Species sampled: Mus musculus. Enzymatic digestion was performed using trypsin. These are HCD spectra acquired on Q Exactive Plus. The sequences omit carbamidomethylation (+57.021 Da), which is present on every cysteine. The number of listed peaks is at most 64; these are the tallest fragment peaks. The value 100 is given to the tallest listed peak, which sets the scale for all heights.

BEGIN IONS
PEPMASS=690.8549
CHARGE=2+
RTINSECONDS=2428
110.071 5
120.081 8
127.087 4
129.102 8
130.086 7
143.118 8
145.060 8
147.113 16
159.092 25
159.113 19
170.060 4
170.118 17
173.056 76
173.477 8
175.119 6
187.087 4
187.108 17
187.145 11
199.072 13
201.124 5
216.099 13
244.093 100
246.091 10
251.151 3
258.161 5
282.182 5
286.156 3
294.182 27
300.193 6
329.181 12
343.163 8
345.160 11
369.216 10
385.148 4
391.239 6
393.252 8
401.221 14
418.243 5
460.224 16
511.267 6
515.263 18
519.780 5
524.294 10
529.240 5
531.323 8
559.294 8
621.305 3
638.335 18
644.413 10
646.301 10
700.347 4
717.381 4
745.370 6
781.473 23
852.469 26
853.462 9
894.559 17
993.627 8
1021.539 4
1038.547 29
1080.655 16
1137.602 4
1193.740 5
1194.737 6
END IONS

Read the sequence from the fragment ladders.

The precursor has m/z 690.8549 and charge 2+, which gives a neutral mass of 1379.695 Da.

y series (read from the C-terminus; start 19.018, water plus a proton):
y1 147.113: +128.095 = K
y2 294.182: +147.069 = F
y3 393.252: +99.070 = V
y4 524.294: +131.042 = M
y5 638.335: +114.041 = N
y 852.469: +214.134 = a gap (could be L/I + T, in either order)
y 1038.547: +186.078 = W
Gap between the last y ion and the whole peptide (MH+): 342.16 = a gap (residues unknown)

In the b series, reading runs from the N-terminus and begins at a proton (1.007):
b2 173.056: +172.049 = a gap (could be D + G, in either order)
b3 244.093: +71.037 = A
b4 343.163: +99.070 = V
b5 529.240: +186.077 = W

Combined: [172.049]AVW[214.134]NMVFK. These steps give only the mass of each gap.

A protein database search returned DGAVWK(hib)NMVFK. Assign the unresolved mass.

DG weighs 172.048, for the gap of 172.049.
K(hib) weighs 214.132, for the gap of 214.134.
The whole peptide comes to 1379.691 Da, against 1379.695 measured.

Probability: 0.90
Peak identities: y1 = 147.113, y2 = 294.182, y3 = 393.252, y4 = 524.294, y5 = 638.335, y6 = 852.469, y7 = 1038.547, y7(2+) = 519.780, b2 = 173.056, b3 = 244.093, b4 = 343.163, b5 = 529.240, y1-H2O = 129.102, y1-NH3 = 130.086, y5-NH3 = 621.305, y7-NH3(2+) = 511.267, a2 = 145.060, a3 = 216.099, NM internal = 246.091, VW-CO internal = 258.161, VW internal = 286.156, K(hib)N internal = 329.181, NMV internal = 345.160, WK(hib) internal = 401.221, K(hib)NM internal = 460.224, WK(hib)N internal = 515.263, K(hib)NMV internal = 559.294, WK(hib)NM internal = 646.301, immonium F = 120.081, immonium W = 159.092